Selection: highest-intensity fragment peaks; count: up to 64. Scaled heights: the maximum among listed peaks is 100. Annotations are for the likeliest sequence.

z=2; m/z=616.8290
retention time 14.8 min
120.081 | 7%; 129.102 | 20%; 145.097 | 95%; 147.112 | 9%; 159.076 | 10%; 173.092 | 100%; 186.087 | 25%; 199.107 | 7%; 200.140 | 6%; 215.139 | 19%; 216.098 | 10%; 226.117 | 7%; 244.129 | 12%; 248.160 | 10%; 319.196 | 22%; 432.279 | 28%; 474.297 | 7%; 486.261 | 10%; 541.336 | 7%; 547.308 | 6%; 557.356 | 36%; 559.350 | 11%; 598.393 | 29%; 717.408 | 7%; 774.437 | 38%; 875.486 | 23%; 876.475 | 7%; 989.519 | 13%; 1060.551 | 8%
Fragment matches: 147.112 = y1 +K, 248.160 = y2 +T, 319.196 = y3 +A, 432.279 = y4 +L, 547.308 = y5 +D, 717.408 = y7 +VA, 774.437 = y8 +G, 875.486 = y9 +T, 989.519 = y10 +N, 1060.551 = y11 +A, 173.092 = b2 +TA, 244.129 = b3 +A, 129.102 = y1-H2O, 486.261 = y10-H2O++, 226.117 = b3-H2O, 145.097 = a2, 159.076 = int TG, 186.087 = int AN, 216.098 = int NT
Match: TAANTGVADLATK, probability 99%
PTMs: none; Calculated mass: 1231.6408 Da; Precursor mass error: +2.1 ppm; Intensity explained: 77%; Protein match: Uncharacterized protein (AFUB_097500, B0YE15); Residues: 206-218; Order not fixed by the main ion series: T1-A2, V7-A8

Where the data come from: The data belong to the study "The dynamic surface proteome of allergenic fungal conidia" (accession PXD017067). Digestion protease: trypsin. Source instrument: Q Exactive.